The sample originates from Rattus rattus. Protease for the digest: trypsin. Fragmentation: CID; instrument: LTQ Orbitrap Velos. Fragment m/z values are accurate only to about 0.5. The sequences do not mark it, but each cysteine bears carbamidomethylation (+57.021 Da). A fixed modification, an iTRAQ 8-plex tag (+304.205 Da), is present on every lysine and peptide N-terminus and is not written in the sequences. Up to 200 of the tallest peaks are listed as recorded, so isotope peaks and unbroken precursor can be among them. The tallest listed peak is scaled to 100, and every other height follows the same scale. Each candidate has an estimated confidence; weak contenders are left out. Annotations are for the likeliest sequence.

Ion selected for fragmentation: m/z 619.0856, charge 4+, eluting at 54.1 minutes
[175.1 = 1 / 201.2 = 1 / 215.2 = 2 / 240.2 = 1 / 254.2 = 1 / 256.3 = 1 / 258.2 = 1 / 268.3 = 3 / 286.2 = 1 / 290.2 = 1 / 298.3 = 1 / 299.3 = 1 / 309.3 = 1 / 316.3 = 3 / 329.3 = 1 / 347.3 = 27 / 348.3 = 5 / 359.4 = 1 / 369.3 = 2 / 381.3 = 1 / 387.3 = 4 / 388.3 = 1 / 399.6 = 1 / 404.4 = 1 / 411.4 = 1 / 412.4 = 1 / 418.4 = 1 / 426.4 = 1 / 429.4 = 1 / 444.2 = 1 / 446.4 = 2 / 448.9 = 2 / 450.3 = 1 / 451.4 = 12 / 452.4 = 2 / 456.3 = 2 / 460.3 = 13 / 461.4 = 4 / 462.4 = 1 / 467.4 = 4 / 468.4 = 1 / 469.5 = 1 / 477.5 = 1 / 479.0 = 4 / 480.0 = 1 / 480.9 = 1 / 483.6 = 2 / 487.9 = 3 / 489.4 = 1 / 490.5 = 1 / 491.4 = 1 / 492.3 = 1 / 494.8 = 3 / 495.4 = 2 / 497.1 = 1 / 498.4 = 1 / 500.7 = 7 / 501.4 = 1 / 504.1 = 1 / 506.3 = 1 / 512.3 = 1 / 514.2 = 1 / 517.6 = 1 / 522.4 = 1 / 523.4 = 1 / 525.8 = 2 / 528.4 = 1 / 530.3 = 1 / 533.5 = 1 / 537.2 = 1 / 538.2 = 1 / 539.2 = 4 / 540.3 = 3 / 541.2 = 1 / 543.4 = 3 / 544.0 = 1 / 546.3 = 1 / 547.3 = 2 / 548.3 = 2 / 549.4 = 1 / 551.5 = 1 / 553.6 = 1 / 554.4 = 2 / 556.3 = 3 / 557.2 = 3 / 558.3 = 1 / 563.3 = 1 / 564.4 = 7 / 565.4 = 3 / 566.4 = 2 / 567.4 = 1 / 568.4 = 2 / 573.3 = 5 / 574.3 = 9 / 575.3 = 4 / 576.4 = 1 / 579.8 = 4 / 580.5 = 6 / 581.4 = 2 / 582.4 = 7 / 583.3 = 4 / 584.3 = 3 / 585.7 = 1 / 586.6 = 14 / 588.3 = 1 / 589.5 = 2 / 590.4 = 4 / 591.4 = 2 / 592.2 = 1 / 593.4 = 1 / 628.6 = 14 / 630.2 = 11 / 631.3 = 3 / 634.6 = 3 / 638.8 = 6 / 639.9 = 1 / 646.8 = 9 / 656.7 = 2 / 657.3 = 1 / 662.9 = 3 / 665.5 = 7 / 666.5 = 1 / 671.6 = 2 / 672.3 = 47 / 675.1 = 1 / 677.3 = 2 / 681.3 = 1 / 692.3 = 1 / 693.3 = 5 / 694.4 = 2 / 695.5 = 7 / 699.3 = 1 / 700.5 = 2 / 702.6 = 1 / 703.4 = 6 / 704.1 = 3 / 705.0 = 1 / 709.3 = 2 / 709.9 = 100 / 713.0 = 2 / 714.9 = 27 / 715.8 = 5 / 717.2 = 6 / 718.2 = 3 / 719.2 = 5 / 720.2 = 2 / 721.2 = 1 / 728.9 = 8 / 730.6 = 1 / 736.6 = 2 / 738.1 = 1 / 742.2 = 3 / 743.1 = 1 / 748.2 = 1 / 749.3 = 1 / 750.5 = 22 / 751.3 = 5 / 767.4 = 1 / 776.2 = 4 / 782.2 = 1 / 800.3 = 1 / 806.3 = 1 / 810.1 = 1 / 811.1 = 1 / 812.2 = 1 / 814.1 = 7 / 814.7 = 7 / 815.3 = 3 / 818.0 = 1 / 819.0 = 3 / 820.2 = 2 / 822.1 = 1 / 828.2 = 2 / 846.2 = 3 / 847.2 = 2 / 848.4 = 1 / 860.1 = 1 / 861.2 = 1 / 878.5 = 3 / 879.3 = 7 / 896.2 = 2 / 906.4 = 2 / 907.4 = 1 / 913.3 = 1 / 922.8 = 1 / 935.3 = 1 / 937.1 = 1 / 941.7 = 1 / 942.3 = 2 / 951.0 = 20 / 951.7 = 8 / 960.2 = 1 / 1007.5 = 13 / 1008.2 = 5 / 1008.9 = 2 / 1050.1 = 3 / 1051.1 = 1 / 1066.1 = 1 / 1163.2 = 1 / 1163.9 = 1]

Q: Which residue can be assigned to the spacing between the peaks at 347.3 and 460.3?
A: gap=113.0; residue=leucine or isoleucine (L/I); residue mass=113.1

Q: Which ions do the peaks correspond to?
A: [(347.3, "y3"), (460.3, "y4"), (714.9, "b10++"), (750.5, "b11++"), (951.0, "b15++"), (1007.5, "b16++"), (672.3, "b16+++"), (709.9, "b17+++"), (586.6, "b3-H2O"), (630.2, "y6 or y12++"), (461.4, "y4 iso1")]

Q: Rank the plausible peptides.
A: SVIDLRPEDVAQESGILGDR (confidence 0.99)

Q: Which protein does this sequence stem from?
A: Synaptotagmin-like protein 4 (Sytl4, Q8VHQ7, Rattus norvegicus), residues 274 to 293.